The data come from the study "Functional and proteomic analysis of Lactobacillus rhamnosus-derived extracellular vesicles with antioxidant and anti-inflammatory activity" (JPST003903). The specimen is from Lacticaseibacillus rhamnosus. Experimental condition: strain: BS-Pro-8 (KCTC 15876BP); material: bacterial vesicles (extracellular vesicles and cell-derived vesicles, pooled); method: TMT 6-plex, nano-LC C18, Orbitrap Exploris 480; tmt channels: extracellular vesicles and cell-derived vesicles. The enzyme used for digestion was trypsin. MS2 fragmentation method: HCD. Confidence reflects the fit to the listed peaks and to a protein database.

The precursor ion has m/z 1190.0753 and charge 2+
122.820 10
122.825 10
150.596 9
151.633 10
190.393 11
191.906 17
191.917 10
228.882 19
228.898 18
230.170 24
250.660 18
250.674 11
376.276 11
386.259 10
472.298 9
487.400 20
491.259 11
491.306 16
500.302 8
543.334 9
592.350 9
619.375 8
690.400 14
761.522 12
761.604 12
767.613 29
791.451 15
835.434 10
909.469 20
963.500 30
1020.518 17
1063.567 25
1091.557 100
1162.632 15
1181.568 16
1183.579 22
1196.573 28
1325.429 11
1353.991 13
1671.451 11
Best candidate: [TMT6plex]-GVNFFDTADGYQGGESEK[TMT6plex] (90%)
Mods: a TMT 6/10/11-plex tag on the N-terminus and a TMT 6/10/11-plex tag on K18 | Formula: C99[13C]8H157N23[15N]2O36 | Calculated mass: 2378.1432 Da | Error: -3.0 ppm | Explained intensity: 28% | Cleavages seen: 8 of 17 | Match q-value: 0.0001
Identified fragments: 230.17 whole tag | 376.28 y1+ | 386.26 b2+ | 500.30 b3+ | 592.35 y3+ | 835.43 y6+ | 909.47 b6+ | 963.50 y7+ | 1181.57 parent-NH3++ | 1183.58 y9+ | 1196.57 b9+